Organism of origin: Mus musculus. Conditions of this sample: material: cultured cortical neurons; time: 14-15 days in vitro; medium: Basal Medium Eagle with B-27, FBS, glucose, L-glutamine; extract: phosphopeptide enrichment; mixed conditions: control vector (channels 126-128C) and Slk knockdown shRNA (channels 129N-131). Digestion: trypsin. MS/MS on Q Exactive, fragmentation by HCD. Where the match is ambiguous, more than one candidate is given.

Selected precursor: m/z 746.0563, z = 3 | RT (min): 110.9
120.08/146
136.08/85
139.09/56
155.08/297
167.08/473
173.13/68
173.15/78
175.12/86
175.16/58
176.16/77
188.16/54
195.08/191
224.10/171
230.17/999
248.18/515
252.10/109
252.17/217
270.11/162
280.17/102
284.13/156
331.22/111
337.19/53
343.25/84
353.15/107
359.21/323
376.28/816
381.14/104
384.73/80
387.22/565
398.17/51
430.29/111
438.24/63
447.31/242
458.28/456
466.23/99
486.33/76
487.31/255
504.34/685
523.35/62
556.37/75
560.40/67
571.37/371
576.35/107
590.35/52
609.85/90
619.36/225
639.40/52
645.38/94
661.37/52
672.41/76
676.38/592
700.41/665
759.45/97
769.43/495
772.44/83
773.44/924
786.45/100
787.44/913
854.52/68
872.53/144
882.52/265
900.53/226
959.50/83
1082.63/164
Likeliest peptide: [+229.1629]-EVLESILS[+79.9663]PGEPGDQK[+229.1629] [confident, 99%]
PTMs: a TMT 6/10/11-plex tag on the N-terminus, phosphorylation on S8 and a TMT 6/10/11-plex tag on K16
Error: +1.3 ppm
Explained intensity: 71%
Cleavages seen: 12 of 15
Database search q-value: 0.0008
Protein match: Phostensin (Ppp1r18, Q8BQ30)
Precursor neutral mass: 2235.147 Da
Ions assigned: 376.28 = y1, 504.34 = y2, 619.36 = y3, 676.38 = y4, 773.44 = y5, 387.22 = y5^2, 959.50 = y7, 359.21 = b1, 458.28 = b2, 571.37 = b3, 700.41 = b4, 787.44 = b5, 900.53 = b6, 486.33 = y2-H2O, 487.31 = y2-NH3, 769.43 = b5-H2O, 882.52 = b6-H2O, 1082.63 = b8-H3PO4, 331.22 = a1, 430.29 = a2, 672.41 = a4, 759.45 = a5, 872.53 = a6, 155.08 = int PG, 270.11 = int PGD, 284.13 = int PGE, 398.17 = int PGDQ, 230.17 = whole tag